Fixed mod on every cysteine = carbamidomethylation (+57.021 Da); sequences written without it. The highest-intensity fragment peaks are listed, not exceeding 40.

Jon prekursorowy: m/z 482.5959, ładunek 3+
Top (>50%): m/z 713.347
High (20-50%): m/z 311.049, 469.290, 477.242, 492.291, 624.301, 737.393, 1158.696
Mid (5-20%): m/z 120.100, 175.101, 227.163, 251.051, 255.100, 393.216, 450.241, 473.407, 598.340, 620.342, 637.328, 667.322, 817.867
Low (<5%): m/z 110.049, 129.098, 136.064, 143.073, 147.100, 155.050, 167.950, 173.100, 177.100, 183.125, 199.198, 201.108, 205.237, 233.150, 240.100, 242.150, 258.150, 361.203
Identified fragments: 492.291 = y4+, 620.342 = y5+ +Q, 469.290 = b5+, 598.340 = b6+ +E, 713.347 = b7+ +D, 242.150 = internal AGL
Call: ARAGLEDLQVAFR [90%]
Modified residues: none | Elemental formula: C63H104N20O19 | Calculated monoisotopic mass: 1444.7787 Da | Mass error: -8.8 ppm | Explained intensity: 40% | Bond coverage: 5 of 12

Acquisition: Taxonomy: Homo sapiens. The peptides result from digestion with trypsin. MS used: LTQ Orbitrap.